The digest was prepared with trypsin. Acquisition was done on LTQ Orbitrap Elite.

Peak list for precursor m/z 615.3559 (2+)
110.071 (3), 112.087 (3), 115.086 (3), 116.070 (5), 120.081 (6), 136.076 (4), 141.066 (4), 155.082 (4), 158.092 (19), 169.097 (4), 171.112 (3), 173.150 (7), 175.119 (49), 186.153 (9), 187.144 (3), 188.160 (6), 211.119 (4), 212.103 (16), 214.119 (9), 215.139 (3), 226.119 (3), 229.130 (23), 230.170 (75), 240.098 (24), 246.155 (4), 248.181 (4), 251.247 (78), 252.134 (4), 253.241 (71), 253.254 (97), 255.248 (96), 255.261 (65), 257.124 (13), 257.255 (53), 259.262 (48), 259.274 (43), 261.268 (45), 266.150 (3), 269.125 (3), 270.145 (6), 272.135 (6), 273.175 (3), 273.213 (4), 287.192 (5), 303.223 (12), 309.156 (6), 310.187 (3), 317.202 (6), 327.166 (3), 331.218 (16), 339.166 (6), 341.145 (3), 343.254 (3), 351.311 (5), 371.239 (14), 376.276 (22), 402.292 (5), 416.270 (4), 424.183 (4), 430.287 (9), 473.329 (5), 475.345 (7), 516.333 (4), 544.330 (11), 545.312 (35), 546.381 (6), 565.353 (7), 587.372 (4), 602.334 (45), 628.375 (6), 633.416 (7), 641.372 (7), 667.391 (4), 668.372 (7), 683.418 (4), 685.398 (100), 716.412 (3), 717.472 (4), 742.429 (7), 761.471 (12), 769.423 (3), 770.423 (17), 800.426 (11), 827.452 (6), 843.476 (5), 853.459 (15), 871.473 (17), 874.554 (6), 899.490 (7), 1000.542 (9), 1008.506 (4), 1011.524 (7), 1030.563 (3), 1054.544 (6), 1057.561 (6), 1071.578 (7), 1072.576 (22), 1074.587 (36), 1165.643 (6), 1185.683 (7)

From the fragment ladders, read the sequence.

Charge 2+ and m/z 615.3559 put the neutral mass of the precursor at 1228.697 Da.

y-ion ladder, read starting at the C-terminus, from H2O plus a proton (19.018):
y1 175.119: +156.101 = R
y2 246.155: +71.036 = A
y ion 628.375: +382.220 = unidentified residues
y ion 685.398: +57.023 = G
y ion 800.426: +115.028 = D
y ion 899.490: +99.064 = V
Gap from the last y ion to MH+: 330.21 = T with the terminal +229.16

b series | from N-terminus | start H+ (1.007):
b1 331.218: +330.211 = T with the terminal +229.16
b2 430.287: +99.069 = V
b3 545.312: +115.025 = D
b4 602.334: +57.022 = G
b6 770.423: +168.089 = a gap that may be A + P (this step gives no order)
b7 871.473: +101.050 = T
Gap from the last b ion to MH+ - H2O: 340.22 = unidentified residues

Between the cleavages of b 871.473 and y 246.155, by the precursor mass: 113.08 = L/I

These steps get as far as [TMT6plex]-TVDG[168.089 Da]TLAR, leaving the gaps open. L = Leu or Ile.

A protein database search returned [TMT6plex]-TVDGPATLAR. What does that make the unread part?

168.089: PA, 168.090 by calculation
The peptide's calculated mass is 1228.698 Da.

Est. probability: 0.99
Annotated peaks: 112.087 immonium R-NH3, 158.092 y(1)-NH3, 175.119 y(1), 226.119 internal GPA, 229.130 y(2)-NH3, 230.170 whole tag, 246.155 y(2), 252.134 internal PAT-H2O, 270.145 internal PAT, 303.223 a(1), 327.166 internal GPAT, 331.218 b(1), 341.145 internal DGPA, 402.292 a(2), 430.287 b(2), 545.312 b(3), 602.334 b(4), 628.375 y(6), 667.391 y(7)-H2O, 668.372 y(7)-NH3, 685.398 y(7), 742.429 a(6), 770.423 b(6), 800.426 y(8), 843.476 a(7), 853.459 b(7)-H2O, 871.473 b(7), 899.490 y(9)